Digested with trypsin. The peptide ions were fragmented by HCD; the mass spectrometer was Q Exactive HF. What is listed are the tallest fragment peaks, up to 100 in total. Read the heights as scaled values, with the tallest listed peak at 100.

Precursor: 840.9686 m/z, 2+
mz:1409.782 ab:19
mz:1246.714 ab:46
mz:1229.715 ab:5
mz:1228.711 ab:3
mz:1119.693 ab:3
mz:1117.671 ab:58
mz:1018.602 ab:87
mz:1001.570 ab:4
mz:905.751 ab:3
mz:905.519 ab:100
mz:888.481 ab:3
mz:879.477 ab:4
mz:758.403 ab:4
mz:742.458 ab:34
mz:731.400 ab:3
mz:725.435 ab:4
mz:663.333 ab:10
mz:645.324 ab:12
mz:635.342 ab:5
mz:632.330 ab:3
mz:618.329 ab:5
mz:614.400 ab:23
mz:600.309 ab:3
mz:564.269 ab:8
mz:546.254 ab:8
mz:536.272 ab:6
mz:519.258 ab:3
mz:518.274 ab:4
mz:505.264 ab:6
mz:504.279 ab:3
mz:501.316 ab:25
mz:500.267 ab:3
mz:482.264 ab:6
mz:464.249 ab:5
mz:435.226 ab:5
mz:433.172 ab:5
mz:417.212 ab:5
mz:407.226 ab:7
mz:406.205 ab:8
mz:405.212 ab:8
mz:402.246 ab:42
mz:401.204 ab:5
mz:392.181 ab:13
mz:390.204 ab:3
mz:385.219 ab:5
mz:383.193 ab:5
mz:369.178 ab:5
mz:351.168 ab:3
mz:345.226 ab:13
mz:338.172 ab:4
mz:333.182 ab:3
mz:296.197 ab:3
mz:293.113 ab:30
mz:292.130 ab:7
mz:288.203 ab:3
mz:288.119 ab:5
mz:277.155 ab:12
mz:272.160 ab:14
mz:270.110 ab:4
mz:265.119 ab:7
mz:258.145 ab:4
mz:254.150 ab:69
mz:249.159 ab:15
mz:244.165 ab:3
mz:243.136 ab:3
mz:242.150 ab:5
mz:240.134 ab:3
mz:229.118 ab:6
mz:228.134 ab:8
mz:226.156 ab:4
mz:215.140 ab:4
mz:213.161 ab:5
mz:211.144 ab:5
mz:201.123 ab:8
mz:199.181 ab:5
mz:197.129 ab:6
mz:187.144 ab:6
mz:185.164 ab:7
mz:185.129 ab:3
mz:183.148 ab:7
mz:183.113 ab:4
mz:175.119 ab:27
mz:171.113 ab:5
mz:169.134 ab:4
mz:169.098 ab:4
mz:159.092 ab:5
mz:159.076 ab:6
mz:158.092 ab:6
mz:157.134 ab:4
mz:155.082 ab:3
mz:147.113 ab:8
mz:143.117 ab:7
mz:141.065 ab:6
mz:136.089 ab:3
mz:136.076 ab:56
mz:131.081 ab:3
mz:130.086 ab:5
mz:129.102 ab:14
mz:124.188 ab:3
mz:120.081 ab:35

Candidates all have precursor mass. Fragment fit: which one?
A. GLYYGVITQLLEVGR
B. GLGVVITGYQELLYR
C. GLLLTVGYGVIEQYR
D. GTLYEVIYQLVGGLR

Choose D, GTLYEVIYQLVGGLR. Count of matched b and y ions: 2 for A, 3 for B, 2 for C and 17 for D.

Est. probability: 99%
Fragment ions:
  131.081 a(2)
  136.076 imm Y
  141.065 b(2)-H2O
  143.117 int GL-CO
  158.092 y(1)-NH3
  159.076 b(2)
  171.113 int GL
  175.119 y(1)
  185.164 int VI-CO
  187.144 int TL-CO
  197.129 int TL-H2O
  201.123 int EV-CO
  213.161 int VI
  215.140 int TL
  228.134 int GGL
  229.118 int EV
  242.150 int QL
  244.165 a(3)
  249.159 int LY-CO
  254.150 b(3)-H2O
  265.119 int YE-CO
  272.160 b(3)
  277.155 int LY
  288.203 y(2)
  292.130 int YQ
  293.113 int YE
  345.226 y(3)
  385.219 y(4)-NH3
  392.181 int YEV
  402.246 y(4)
  405.212 int IYQ
  407.226 a(4)
  417.212 b(4)-H2O
  435.226 b(4)
  501.316 y(5)
  504.279 int VIYQ
  505.264 int LYEV
  536.272 a(5)
  546.254 b(5)-H2O
  564.269 b(5)
  614.400 y(6)
  635.342 a(6)
  645.324 b(6)-H2O
  663.333 b(6)
  725.435 y(7)-NH3
  742.458 y(7)
  758.403 b(7)-H2O
  905.519 y(8)
  1001.570 y(9)-NH3
  1018.602 y(9)
  1117.671 y(10)
  1228.711 y(11)-H2O
  1229.715 y(11)-H2O isotope
  1246.714 y(11)
  1409.782 y(12)